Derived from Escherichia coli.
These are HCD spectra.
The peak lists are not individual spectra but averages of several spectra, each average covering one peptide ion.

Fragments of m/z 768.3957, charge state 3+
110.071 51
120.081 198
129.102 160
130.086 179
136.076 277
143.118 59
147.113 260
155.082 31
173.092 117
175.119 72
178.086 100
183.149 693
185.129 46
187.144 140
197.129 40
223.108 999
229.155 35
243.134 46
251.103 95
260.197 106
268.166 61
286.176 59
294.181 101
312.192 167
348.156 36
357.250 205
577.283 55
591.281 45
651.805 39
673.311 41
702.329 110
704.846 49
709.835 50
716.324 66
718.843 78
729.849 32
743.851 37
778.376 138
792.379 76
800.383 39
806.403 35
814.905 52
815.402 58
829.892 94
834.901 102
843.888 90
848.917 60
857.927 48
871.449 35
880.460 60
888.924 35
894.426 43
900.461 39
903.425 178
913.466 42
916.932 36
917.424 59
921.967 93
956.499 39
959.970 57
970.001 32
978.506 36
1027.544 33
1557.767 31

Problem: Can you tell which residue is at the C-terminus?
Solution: The residue is lysine (K).

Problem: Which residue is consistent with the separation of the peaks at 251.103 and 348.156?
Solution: It works out to 97.053, which fits proline (P) (residue mass 97.053).

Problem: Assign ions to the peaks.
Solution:
- Imm-F, 120.081
- y1-H2O, 129.102
- y1-NH3, 130.086
- Imm-Y, 136.076
- y1, 147.113
- int(IA), 185.129
- a2, 223.108
- b2, 251.103
- y2, 260.197
- int(TIA-H2O), 268.166
- int(TIA), 286.176
- int(PIT-H2O), 294.181
- int(PIT), 312.192
- b3, 348.156
- y3, 357.250
- y10²⁺, 577.283
- y15-NH3²⁺, 806.403
- y15²⁺, 814.905
- y15²⁺ isotope, 815.402
- y16²⁺, 871.449
- y17-NH3²⁺, 913.466
- y17²⁺, 921.967
- y18-NH3²⁺, 970.001
- y18²⁺, 978.506
- y14, 1557.767

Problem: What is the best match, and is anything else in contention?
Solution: SYPITIASGLFNEPASFLPLK and a potassium ion in place of a proton (+37.956 Da), position not fixed by the fragments
Estimated probability: 0.99

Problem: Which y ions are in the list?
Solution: y1, y2, y3, y10, y14, y15, y16, y17 and y18.

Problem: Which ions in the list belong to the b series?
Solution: b2 and b3.

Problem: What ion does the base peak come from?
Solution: The peak at m/z 223.108 belongs to a2, i.e. the first 2 residues (SY), charge 1+, minus CO.

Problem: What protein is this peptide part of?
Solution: 3-dehydroquinate synthase (aroB, P07639), residues 12 to 32.